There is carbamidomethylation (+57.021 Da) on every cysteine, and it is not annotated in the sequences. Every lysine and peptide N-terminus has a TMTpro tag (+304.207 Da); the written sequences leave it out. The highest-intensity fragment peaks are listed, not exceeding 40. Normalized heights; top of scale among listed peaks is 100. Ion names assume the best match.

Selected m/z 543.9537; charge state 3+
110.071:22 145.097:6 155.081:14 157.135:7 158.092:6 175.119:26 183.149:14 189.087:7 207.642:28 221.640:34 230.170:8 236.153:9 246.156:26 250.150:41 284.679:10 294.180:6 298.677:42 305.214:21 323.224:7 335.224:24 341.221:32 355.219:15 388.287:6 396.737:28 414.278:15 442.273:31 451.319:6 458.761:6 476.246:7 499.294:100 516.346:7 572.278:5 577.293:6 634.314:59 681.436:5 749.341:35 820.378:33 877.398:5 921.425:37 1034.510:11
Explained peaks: 175.119 = y1 +R; 246.156 = y2 +A; 476.246 = y4 +TE; 577.293 = y5 +T; 634.314 = y6 +G; 749.341 = y7 +D; 820.378 = y8 +A; 921.425 = y9 +T; 1034.510 = y10 +L; 442.273 = b1 +H; 221.640 = b1++; 499.294 = b2 +G; 250.150 = b2++; 298.677 = b3++ +P; 355.219 = b4++ +L; 158.092 = y1-NH3; 396.737 = b5-H2O++; 414.278 = a1; 155.081 = int GP; 110.071 = immonium H; 305.214 = tag ion
Possible peptides:
  HGPLTADGTTEAR	0.99
Modified residues: only the fixed ones | Chemical formula: C62[13C]7H113N19[15N]2O24 | Theoretical neutral mass: 1628.8443 Da | Error: -3.1 ppm | Matched intensity: 76% | Bonds covered: 11 of 12 | Source protein: Tenascin-X (TNXB, P22105) | Location: 1750-1762 | Residues the ladder does not order: T10-E11

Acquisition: Derived from Homo sapiens. The protease used was trypsin. Acquired on Orbitrap Exploris 480 with HCD.